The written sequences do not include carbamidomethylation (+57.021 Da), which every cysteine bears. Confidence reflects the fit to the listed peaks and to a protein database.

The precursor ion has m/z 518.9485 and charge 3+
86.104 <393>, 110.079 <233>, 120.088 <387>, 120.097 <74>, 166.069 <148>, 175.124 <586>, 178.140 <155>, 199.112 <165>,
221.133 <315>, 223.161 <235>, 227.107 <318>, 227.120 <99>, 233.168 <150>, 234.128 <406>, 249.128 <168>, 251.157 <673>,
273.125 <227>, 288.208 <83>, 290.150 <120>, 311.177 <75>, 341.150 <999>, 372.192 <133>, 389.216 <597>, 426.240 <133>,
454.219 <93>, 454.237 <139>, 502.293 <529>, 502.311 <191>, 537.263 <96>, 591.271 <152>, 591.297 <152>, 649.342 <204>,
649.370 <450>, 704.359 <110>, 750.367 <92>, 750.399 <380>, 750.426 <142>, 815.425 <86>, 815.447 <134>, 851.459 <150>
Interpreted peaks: 175.12 [y1], 199.11 [int PE-CO], 221.13 [int TF-CO], 223.16 [a2], 227.11 [int PE], 249.13 [int TF], 251.16 [b2], 273.13 [y2-NH3], 290.15 [y2], 341.15 [int PEN], 372.19 [y3-NH3], 389.22 [y3], 426.24 [y7²⁺], 454.24 [int PENL], 502.29 [y4], 591.30 [b5], 649.37 [y5], 704.36 [b6], 750.43 [y6], 851.46 [y7]
Possible sequences:
* LHPENLTTFIVDR (0.99)
Theoretical neutral mass: 1553.8202 Da
Bonds covered: 9 of 12
Measured neutral mass: 1553.824 Da

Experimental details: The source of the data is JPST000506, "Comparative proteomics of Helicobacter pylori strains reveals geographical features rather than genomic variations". Experimental condition: organism: Helicobacter pylori. Enzyme: trypsin.